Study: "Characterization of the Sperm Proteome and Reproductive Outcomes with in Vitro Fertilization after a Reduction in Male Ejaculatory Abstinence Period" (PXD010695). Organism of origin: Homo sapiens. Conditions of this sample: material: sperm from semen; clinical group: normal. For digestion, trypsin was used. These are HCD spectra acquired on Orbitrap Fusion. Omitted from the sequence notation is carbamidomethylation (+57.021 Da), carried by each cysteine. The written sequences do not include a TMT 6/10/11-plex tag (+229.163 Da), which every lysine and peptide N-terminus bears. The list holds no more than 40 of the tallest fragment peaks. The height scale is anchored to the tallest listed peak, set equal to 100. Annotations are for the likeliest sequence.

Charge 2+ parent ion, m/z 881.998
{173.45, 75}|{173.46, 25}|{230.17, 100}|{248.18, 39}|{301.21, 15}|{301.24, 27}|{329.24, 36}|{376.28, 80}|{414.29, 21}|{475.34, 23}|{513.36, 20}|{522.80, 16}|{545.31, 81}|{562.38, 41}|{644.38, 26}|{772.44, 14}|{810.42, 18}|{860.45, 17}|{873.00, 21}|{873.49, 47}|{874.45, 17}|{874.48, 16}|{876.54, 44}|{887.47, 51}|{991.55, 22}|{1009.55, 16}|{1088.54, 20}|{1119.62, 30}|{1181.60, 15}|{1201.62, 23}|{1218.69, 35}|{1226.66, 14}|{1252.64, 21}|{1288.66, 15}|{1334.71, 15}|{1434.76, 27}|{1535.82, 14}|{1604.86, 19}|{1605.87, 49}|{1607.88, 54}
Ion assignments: y1 (376.28), y2 (475.34), y3 (562.38), y6 (876.54), y7 (991.55), y8 (1119.62), y9 (1218.69), y11 (1434.76), b1 (329.24), b3 (545.31), b4 (644.38), b5 (772.44), b6 (887.47), b8 (1088.54), b9 (1201.62), b10 (1288.66), a1 (301.24), precursor-H2O++ (873.00), precursor-NH3++ (873.49), whole tag (230.17)
Hits: {"VTDVQDNSISVK": 0.99}
Mods: only the fixed ones; Elemental formula: C70[13C]8H133N17[15N]2O26; Calculated mass: 1761.9878 Da; Matched intensity: 61%; Backbone bonds with an ion: 9 of 11; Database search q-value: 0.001; Protein match: Fibronectin (FN1, P02751); Species: Homo sapiens; Observed mass: 1761.981 Da; Termini: one end was not made by the enzyme